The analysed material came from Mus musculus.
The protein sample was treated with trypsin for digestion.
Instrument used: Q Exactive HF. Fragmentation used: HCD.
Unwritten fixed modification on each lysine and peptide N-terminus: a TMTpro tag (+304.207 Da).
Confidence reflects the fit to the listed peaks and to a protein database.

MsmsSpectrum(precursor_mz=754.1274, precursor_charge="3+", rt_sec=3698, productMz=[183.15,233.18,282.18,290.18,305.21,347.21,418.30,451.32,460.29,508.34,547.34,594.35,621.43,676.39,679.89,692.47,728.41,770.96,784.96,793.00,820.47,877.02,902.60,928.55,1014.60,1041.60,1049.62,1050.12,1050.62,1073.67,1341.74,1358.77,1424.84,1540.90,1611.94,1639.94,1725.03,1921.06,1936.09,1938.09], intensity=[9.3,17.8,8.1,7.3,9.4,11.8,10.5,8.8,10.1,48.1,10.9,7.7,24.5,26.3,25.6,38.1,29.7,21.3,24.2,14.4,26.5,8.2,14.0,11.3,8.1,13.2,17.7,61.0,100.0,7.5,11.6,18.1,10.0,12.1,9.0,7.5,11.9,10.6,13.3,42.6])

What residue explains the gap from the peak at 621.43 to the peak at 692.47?
For a gap of 71.04, the match is alanine (A), with residue mass 71.04.

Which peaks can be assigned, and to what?
451.32 is y1 +K; 508.34 is y2 +G; 621.43 is y3 +L; 692.47 is y4 +A; 902.60 is y6 +PI; 1073.67 is y8 +GN; 793.00 is y12++; 418.30 is b1 +I; 547.34 is b2 +E; 676.39 is b3 +E; 594.35 is b7++; 1358.77 is b9 +GN; 679.89 is b9++; 728.41 is b10++ +P; 784.96 is b11++ +I; 1639.94 is b12 +A; 820.47 is b12++; 877.02 is b13++ +L; 928.55 is b5-NH3; 1341.74 is b9-NH3; 1611.94 is a12; 282.18 is internal PIA; 305.21 is whole tag

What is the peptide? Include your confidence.
IEEIRLEGNPIALGK
Match probability: 0.99

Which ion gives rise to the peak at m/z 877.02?
The ion at m/z 877.02 is b13++, corresponding to the first 13 residues (IEEIRLEGNPIAL), charge 2+.

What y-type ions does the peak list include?
y1, y2, y3, y4, y6, y8 and y12.

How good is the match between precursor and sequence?
Referenced to the computed m/z of 754.1222, the error is +6.9 ppm.

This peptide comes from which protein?
Mimecan (Ogn, Q62000), residues 267 to 281.